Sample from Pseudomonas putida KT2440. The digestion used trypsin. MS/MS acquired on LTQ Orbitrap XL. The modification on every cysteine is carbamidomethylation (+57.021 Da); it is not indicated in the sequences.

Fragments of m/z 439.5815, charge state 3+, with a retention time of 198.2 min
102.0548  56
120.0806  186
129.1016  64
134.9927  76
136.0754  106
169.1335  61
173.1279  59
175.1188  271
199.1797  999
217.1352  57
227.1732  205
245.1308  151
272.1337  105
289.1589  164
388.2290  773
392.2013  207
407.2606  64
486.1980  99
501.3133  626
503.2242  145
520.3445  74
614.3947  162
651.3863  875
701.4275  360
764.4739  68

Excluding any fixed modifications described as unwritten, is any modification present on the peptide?
No reportable modification.

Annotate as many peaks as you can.
| m/z | ion |
|---|---|
| 175.1188 | y1 +R |
| 289.1589 | y2 +N |
| 388.2290 | y3 +V |
| 501.3133 | y4 +L |
| 614.3947 | y5 +L |
| 701.4275 | y6 +S |
| 503.2242 | b5 |
| 272.1337 | y2-NH3 |
| 486.1980 | b5-NH3 |
| 136.0754 | imm. Y |

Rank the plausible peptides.
GPANYLSLLVNR (prob. 99%)
Likely co-fragmented peptide: LIMLFLK (2+, m/z 439.28): b2 227.1732, y3 407.2606, y4 520.3445, y5 651.3863, y6 764.4739